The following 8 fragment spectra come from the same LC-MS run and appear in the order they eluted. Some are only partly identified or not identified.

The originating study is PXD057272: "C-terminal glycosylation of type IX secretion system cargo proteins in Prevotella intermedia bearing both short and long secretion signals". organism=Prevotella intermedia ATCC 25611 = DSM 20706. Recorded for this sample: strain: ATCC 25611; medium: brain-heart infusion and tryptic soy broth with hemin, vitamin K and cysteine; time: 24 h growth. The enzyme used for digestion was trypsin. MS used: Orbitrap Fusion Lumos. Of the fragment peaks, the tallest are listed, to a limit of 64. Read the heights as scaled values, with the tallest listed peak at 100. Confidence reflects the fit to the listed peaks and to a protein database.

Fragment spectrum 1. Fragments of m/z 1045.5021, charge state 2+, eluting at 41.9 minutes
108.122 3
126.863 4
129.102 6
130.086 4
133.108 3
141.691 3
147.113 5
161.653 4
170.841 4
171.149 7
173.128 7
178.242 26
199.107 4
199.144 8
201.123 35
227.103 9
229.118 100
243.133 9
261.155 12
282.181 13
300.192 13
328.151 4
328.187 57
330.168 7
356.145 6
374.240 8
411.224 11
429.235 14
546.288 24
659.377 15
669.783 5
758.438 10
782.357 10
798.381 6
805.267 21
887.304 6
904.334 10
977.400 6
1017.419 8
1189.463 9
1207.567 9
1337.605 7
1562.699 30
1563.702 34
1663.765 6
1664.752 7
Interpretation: VEVVTPEENM(+31.99)GDVIGDLNK
Confidence: probable, 85%
Alternatives: another sequence or form (outside chance, 15%)
Modifications: dioxidation on M10
Monoisotopic mass: 2088.9885 Da
Measured neutral mass: 2088.990 Da
Order taken from the database: V1-E2, V4-T5, P6-E8, N9-D12, G15-D16
Assigned peaks:
108.122 3 unknown
126.863 4 unknown
129.102 6 y1-H2O
130.086 4 y1-NH3
133.108 3 unknown
141.691 3 unknown
147.113 5 y1
161.653 4 unknown
170.841 4 unknown
171.149 7 int. VV-CO
173.128 7 unknown
178.242 26 unknown
199.107 4 int. TP
199.144 8 int. VV
201.123 35 a2
227.103 9 int. PE
229.118 100 b2
243.133 9 unknown
261.155 12 y2
282.181 13 unknown
300.192 13 a3
328.151 4 int. TPE
328.187 57 b3
330.168 7 unknown
356.145 6 int. PEE
374.240 8 y3
411.224 11 unknown
429.235 14 int. EVVT
546.288 24 y5
659.377 15 y6
669.783 5 unknown
758.438 10 y7
782.357 10 unknown
798.381 6 unknown
805.267 21 unknown
887.304 6 unknown
904.334 10 unknown
977.400 6 unknown
1017.419 8 unknown
1189.463 9 unknown
1207.567 9 y11
1337.605 7 unknown
1562.699 30 y14
1563.702 34 y14 isotope
1663.765 6 unknown
1664.752 7 unknown

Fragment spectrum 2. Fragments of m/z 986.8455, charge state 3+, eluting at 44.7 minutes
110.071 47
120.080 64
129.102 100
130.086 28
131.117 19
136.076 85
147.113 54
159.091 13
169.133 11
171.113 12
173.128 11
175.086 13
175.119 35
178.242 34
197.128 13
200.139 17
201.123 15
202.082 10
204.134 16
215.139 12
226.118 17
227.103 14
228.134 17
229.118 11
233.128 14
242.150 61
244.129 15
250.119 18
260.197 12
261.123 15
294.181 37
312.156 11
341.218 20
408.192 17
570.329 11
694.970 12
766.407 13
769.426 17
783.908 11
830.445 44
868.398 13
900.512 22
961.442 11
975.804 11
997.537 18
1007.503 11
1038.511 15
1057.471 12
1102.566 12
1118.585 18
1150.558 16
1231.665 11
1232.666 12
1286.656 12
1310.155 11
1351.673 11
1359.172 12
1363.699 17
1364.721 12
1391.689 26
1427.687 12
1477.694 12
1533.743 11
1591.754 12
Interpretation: IQVYITRDELC(+57.02)PTENKDIYNVVFK as its M+1 isotope
Confidence: probable, 90%
Modifications: carbamidomethylation on C11
Monoisotopic mass: 2956.5004 Da
Measured neutral mass: 2957.515 Da (M+1 peak)
Order taken from the database: I1-Q2, Y4-E9, P12-K16, Y19-V21
Assigned peaks:
110.071 47 unknown
120.080 64 Imm-F
129.102 100 y1-H2O
130.086 28 y1-NH3
131.117 19 unknown
136.076 85 Imm-Y
147.113 54 y1
159.091 13 unknown
169.133 11 unknown
171.113 12 unknown
173.128 11 unknown
175.086 13 unknown
175.119 35 unknown
178.242 34 unknown
197.128 13 y3 2+
200.139 17 unknown
201.123 15 unknown
202.082 10 unknown
204.134 16 unknown
215.139 12 unknown
226.118 17 unknown
227.103 14 unknown
228.134 17 unknown
229.118 11 unknown
233.128 14 unknown
242.150 61 b2
244.129 15 unknown
250.119 18 unknown
260.197 12 unknown
261.123 15 unknown
294.181 37 y2
312.156 11 unknown
341.218 20 b3
408.192 17 unknown
570.329 11 unknown
694.970 12 unknown
766.407 13 unknown
769.426 17 y6
783.908 11 y13 2+
830.445 44 unknown
868.398 13 unknown
900.512 22 unknown
961.442 11 unknown
975.804 11 unknown
997.537 18 y8
1007.503 11 unknown
1038.511 15 b17 2+
1057.471 12 unknown
1102.566 12 unknown
1118.585 18 b9
1150.558 16 unknown
1231.665 11 b10
1232.666 12 b10 isotope
1286.656 12 unknown
1310.155 11 unknown
1351.673 11 unknown
1359.172 12 unknown
1363.699 17 a11
1364.721 12 unknown
1391.689 26 b11
1427.687 12 unknown
1477.694 12 unknown
1533.743 11 unknown
1591.754 12 unknown

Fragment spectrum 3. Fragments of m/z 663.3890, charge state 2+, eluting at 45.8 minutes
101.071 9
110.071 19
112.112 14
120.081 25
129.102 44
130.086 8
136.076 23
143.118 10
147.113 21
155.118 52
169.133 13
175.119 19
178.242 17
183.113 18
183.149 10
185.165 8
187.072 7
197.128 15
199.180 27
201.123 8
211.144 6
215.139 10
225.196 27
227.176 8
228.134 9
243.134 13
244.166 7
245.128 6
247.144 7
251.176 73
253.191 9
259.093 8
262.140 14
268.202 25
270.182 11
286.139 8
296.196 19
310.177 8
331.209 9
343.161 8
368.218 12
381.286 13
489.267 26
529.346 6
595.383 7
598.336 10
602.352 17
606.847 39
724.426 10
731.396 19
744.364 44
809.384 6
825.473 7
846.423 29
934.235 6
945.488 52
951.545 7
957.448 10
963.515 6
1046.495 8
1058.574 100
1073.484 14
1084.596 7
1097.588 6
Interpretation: (+26.02)-IKLVDELGGLDK
Confidence: probable, 85%
Alternatives: another sequence or form (outside chance, 15%)
Modifications: an acetaldehyde adduct on the N-terminus
Monoisotopic mass: 1324.7602 Da
Measured neutral mass: 1324.763 Da
Order taken from the database: I1-K2
Assigned peaks:
101.071 9 unknown
110.071 19 unknown
112.112 14 a1
120.081 25 unknown
129.102 44 y1-H2O
130.086 8 y1-NH3
136.076 23 unknown
143.118 10 unknown
147.113 21 y1
155.118 52 unknown
169.133 13 unknown
175.119 19 unknown
178.242 17 unknown
183.113 18 unknown
183.149 10 unknown
185.165 8 unknown
187.072 7 unknown
197.128 15 unknown
199.180 27 unknown
201.123 8 unknown
211.144 6 unknown
215.139 10 unknown
225.196 27 unknown
227.176 8 unknown
228.134 9 int. LGG
243.134 13 unknown
244.166 7 unknown
245.128 6 unknown
247.144 7 unknown
251.176 73 b2-NH3
253.191 9 unknown
259.093 8 unknown
262.140 14 y2
268.202 25 b2
270.182 11 unknown
286.139 8 int. GLD
296.196 19 unknown
310.177 8 unknown
331.209 9 unknown
343.161 8 int. GGLD
368.218 12 unknown
381.286 13 b3
489.267 26 y5
529.346 6 unknown
595.383 7 b5
598.336 10 unknown
602.352 17 y6
606.847 39 unknown
724.426 10 b6
731.396 19 y7
744.364 44 unknown
809.384 6 unknown
825.473 7 unknown
846.423 29 y8
934.235 6 unknown
945.488 52 y9
951.545 7 b9
957.448 10 unknown
963.515 6 unknown
1046.495 8 unknown
1058.574 100 y10
1073.484 14 unknown
1084.596 7 unknown
1097.588 6 unknown

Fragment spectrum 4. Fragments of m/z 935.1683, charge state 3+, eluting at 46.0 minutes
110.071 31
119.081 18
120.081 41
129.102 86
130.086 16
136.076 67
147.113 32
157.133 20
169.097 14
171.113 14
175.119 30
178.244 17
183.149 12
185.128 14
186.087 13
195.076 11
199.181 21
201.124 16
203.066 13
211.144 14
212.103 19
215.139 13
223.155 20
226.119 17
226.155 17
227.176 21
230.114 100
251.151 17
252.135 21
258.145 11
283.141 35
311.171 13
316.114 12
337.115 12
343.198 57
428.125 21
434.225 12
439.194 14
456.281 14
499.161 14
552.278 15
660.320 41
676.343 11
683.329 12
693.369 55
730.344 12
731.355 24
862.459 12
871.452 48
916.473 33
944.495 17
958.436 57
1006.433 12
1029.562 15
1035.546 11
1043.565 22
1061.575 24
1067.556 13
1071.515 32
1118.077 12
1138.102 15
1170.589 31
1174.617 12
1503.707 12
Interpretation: TQIIITPKLDQ(+0.98)FM(+15.99)DLIGKAPESAEK
Confidence: favoured, 70%
Alternatives: TQIIITPKLDQFM(+15.99)DLIGKAPESAEK as its M+1 isotope (outside chance, 10%); another sequence or form (outside chance, 20%)
Either deamidation, or the instrument picked a heavier isotope.
Measured neutral mass: 2802.483 Da
Assigned peaks, assuming the first:
110.071 31 unknown
119.081 18 unknown
120.081 41 Imm-F
129.102 86 y1-H2O
130.086 16 y1-NH3
136.076 67 unknown
147.113 32 y1
157.133 20 unknown
169.097 14 unknown
171.113 14 unknown
175.119 30 unknown
178.244 17 unknown
183.149 12 unknown
185.128 14 unknown
186.087 13 unknown
195.076 11 unknown
199.181 21 unknown
201.124 16 unknown
203.066 13 unknown
211.144 14 unknown
212.103 19 b2-H2O
215.139 13 unknown
223.155 20 unknown
226.119 17 unknown
226.155 17 unknown
227.176 21 unknown
230.114 100 b2
251.151 17 unknown
252.135 21 unknown
258.145 11 y2-H2O
283.141 35 unknown
311.171 13 unknown
316.114 12 unknown
337.115 12 unknown
343.198 57 b3
428.125 21 unknown
434.225 12 y4
439.194 14 unknown
456.281 14 b4
499.161 14 unknown
552.278 15 unknown
660.320 41 y6
676.343 11 unknown
683.329 12 unknown
693.369 55 unknown
730.344 12 unknown
731.355 24 y7
862.459 12 unknown
871.452 48 unknown
916.473 33 y9
944.495 17 unknown
958.436 57 unknown
1006.433 12 unknown
1029.562 15 y10
1035.546 11 unknown
1043.565 22 unknown
1061.575 24 unknown
1067.556 13 unknown
1071.515 32 unknown
1118.077 12 unknown
1138.102 15 unknown
1170.589 31 unknown
1174.617 12 y21 2+
1503.707 12 unknown

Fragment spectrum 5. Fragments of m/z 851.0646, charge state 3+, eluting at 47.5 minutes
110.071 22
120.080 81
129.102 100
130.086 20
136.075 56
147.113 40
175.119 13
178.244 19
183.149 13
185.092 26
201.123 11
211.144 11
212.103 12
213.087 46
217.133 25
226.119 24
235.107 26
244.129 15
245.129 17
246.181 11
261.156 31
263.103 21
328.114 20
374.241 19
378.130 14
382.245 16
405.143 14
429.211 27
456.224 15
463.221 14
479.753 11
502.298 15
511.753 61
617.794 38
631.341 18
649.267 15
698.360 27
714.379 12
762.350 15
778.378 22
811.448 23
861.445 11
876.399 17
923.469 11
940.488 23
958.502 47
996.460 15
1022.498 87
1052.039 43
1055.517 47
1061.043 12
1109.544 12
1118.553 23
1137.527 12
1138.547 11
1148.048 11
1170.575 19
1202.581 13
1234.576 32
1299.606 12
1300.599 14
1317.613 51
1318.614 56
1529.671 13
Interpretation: KPGVW(+15.99)NLEDFDPDPFM(+15.99)EQLNK
Confidence: favoured, 65%
Alternatives: KP(+15.99)GVWNLEDFDPDPFM(+15.99)EQLNK (outside chance, 5%); another sequence or form (outside chance, 30%)
The site of the modification is ambiguous.
Measured neutral mass: 2550.172 Da
Assigned peaks, assuming the first:
110.071 22 unknown
120.080 81 Imm-F
129.102 100 y1-H2O
130.086 20 y1-NH3
136.075 56 unknown
147.113 40 y1
175.119 13 unknown
178.244 19 unknown
183.149 13 unknown
185.092 26 int. DP-CO
201.123 11 unknown
211.144 11 unknown
212.103 12 unknown
213.087 46 int. DP
217.133 25 int. PF-CO
226.119 24 unknown
235.107 26 int. DF-CO
244.129 15 y2-NH3
245.129 17 int. PF
246.181 11 unknown
261.156 31 y2
263.103 21 int. DF
328.114 20 int. DPD
374.241 19 y3
378.130 14 int. DFD
382.245 16 b4
405.143 14 int. M(+15.99)EQ
429.211 27 unknown
456.224 15 int. PGVW(+15.99)
463.221 14 y7 2+
479.753 11 y8-CH4SO 2+
502.298 15 y4
511.753 61 y8 2+
617.794 38 y10 2+
631.341 18 y5
649.267 15 int. PFM(+15.99)EQ
698.360 27 b6
714.379 12 y6-CH4SO
762.350 15 int. PFM(+15.99)EQL
778.378 22 y6
811.448 23 b7
861.445 11 y7-CH4SO
876.399 17 unknown
923.469 11 b8-NH3
940.488 23 b8
958.502 47 y8-CH4SO
996.460 15 unknown
1022.498 87 y8
1052.039 43 unknown
1055.517 47 b9
1061.043 12 unknown
1109.544 12 unknown
1118.553 23 unknown
1137.527 12 y9
1138.547 11 unknown
1148.048 11 unknown
1170.575 19 y10-CH4SO
1202.581 13 b10
1234.576 32 y10
1299.606 12 b11-H2O
1300.599 14 b11-H2O isotope
1317.613 51 b11
1318.614 56 b11 isotope
1529.671 13 unknown

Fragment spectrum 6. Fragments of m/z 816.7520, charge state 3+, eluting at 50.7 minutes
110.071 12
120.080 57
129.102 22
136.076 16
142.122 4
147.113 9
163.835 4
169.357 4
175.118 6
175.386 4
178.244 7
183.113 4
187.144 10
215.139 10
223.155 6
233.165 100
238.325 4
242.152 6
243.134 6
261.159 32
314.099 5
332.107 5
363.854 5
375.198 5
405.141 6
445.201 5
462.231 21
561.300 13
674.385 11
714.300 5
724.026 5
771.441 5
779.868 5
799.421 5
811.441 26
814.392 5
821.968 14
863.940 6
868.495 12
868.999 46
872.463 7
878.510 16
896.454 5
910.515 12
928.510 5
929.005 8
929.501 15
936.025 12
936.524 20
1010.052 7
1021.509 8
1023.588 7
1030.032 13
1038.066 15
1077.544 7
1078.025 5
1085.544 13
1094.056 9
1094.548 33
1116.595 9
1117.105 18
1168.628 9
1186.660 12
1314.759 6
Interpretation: FIESDLN(+0.98)NAEKYIVHLVSNNK
Confidence: uncertain, 50%
Alternatives: FIESDLNN(+0.98)AEKYIVHLVSNNK (uncertain, 45%)
The site of the modification is ambiguous.
Measured neutral mass: 2447.234 Da
Assigned peaks, assuming the first:
110.071 12 Imm-H
120.080 57 Imm-F
129.102 22 y1-H2O
136.076 16 Imm-Y
142.122 4 unknown
147.113 9 y1
163.835 4 unknown
169.357 4 unknown
175.118 6 unknown
175.386 4 unknown
178.244 7 unknown
183.113 4 unknown
187.144 10 unknown
215.139 10 int. IE-CO
223.155 6 unknown
233.165 100 a2
238.325 4 unknown
242.152 6 unknown
243.134 6 int. IE
261.159 32 b2
314.099 5 int. ESD-H2O
332.107 5 int. ESD
363.854 5 unknown
375.198 5 y3
405.141 6 unknown
445.201 5 y4-NH3
462.231 21 y4
561.300 13 y5
674.385 11 y6
714.300 5 unknown
724.026 5 unknown
771.441 5 unknown
779.868 5 unknown
799.421 5 unknown
811.441 26 y7
814.392 5 unknown
821.968 14 unknown
863.940 6 y15-NH3 2+
868.495 12 unknown
868.999 46 unknown
872.463 7 y15 2+
878.510 16 unknown
896.454 5 unknown
910.515 12 y8
928.510 5 unknown
929.005 8 y16 2+
929.501 15 y16 2+ isotope
936.025 12 unknown
936.524 20 unknown
1010.052 7 unknown
1021.509 8 y18-NH3 2+
1023.588 7 y9
1030.032 13 y18 2+
1038.066 15 unknown
1077.544 7 unknown
1078.025 5 unknown
1085.544 13 b19-H2O 2+
1094.056 9 unknown
1094.548 33 b19 2+
1116.595 9 unknown
1117.105 18 unknown
1168.628 9 unknown
1186.660 12 y10
1314.759 6 y11

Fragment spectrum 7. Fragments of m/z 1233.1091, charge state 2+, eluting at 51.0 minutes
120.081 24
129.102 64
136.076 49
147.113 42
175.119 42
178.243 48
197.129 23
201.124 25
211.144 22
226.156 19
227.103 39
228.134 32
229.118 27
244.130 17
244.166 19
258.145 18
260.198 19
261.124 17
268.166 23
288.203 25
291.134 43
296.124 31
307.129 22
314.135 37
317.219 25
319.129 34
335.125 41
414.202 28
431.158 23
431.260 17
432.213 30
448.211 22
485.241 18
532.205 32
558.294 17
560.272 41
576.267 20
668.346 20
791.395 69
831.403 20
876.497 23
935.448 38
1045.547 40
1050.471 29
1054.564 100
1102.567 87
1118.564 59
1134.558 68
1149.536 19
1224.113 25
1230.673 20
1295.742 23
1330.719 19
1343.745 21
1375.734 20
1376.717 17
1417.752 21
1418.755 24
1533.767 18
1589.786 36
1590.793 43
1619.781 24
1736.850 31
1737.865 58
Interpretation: DLSPESVFGDSVSVTLYNHELR as its M+1 isotope
Confidence: probable, 90%
Modifications: none
Monoisotopic mass: 2463.1918 Da
Measured neutral mass: 2464.204 Da (M+1 peak)
Order taken from the database: D1-L2, S3-V7, G9-D10, V12-V14, T15-L16, N18-E20
Assigned peaks:
120.081 24 Imm-F
129.102 64 unknown
136.076 49 Imm-Y
147.113 42 unknown
175.119 42 y1
178.243 48 unknown
197.129 23 unknown
201.124 25 a2
211.144 22 unknown
226.156 19 unknown
227.103 39 unknown
228.134 32 unknown
229.118 27 b2
244.130 17 unknown
244.166 19 unknown
258.145 18 unknown
260.198 19 unknown
261.124 17 unknown
268.166 23 unknown
288.203 25 y2
291.134 43 unknown
296.124 31 int. SPE-H2O
307.129 22 unknown
314.135 37 int. SPE
317.219 25 unknown
319.129 34 unknown
335.125 41 unknown
414.202 28 unknown
431.158 23 unknown
431.260 17 unknown
432.213 30 unknown
448.211 22 unknown
485.241 18 unknown
532.205 32 unknown
558.294 17 unknown
560.272 41 int. PESVF
576.267 20 unknown
668.346 20 y5
791.395 69 unknown
831.403 20 y6
876.497 23 unknown
935.448 38 unknown
1045.547 40 y8
1050.471 29 unknown
1054.564 100 unknown
1102.567 87 unknown
1118.564 59 y20 2+
1134.558 68 unknown
1149.536 19 unknown
1224.113 25 precursor-NH3 2+
1230.673 20 unknown
1295.742 23 unknown
1330.719 19 y11
1343.745 21 unknown
1375.734 20 unknown
1376.717 17 unknown
1417.752 21 y12
1418.755 24 y12 isotope
1533.767 18 unknown
1589.786 36 y14
1590.793 43 y14 isotope
1619.781 24 unknown
1736.850 31 y15
1737.865 58 y15 isotope

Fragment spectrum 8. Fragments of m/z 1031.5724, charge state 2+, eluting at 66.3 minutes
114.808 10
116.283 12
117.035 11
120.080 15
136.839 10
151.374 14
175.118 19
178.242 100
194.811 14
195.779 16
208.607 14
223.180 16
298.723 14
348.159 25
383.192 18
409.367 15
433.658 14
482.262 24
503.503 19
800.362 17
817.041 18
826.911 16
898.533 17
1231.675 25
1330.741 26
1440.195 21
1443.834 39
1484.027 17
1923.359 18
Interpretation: M(+15.99)SIATVIVFWTPVE(+14.02)ILGR
Confidence: outside chance, 35%
Alternatives: another sequence or form (favoured, 65%)
Measured neutral mass: 2061.130 Da
Assigned peaks:
114.808 10 unknown
116.283 12 unknown
117.035 11 unknown
120.080 15 Imm-F
136.839 10 unknown
151.374 14 unknown
175.118 19 y1
178.242 100 unknown
194.811 14 unknown
195.779 16 unknown
208.607 14 unknown
223.180 16 unknown
298.723 14 unknown
348.159 25 b3
383.192 18 unknown
409.367 15 unknown
433.658 14 unknown
482.262 24 unknown
503.503 19 unknown
800.362 17 unknown
817.041 18 unknown
826.911 16 unknown
898.533 17 y8
1231.675 25 y10
1330.741 26 y11
1440.195 21 unknown
1443.834 39 y12
1484.027 17 unknown
1923.359 18 unknown